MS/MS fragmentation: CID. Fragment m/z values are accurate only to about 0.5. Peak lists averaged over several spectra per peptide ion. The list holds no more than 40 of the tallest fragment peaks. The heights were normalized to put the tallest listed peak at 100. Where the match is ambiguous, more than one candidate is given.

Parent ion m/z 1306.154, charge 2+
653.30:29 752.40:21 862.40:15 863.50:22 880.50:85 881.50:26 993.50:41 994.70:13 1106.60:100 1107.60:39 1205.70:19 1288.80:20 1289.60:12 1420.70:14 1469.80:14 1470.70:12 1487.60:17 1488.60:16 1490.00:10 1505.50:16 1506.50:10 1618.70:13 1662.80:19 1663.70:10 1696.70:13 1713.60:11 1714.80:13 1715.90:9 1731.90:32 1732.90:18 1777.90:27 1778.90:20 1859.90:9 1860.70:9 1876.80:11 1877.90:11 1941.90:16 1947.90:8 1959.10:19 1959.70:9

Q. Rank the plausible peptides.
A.
#1 SQIFSTAVDNQNTVLIQVYEGER (prob. 99%)

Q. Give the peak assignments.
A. 653.30 y5, 752.40 y6, 862.40 y7-H2O, 863.50 y7-NH3, 880.50 y7, 881.50 y7 M+1, 993.50 y8, 1106.60 y9, 1107.60 y9 M+1, 1205.70 y10, 1288.80 y11-H2O, 1420.70 y12, 1618.70 b15, 1662.80 y14, 1663.70 y14 M+1, 1714.80 b16-NH3, 1715.90 b16-NH3 M+1, 1731.90 b16, 1732.90 b16 M+1, 1777.90 y15, 1778.90 y15 M+1, 1859.90 b17 or y16-NH3, 1947.90 y17, 1959.10 b18

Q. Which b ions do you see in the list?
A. b15, b16 and b18.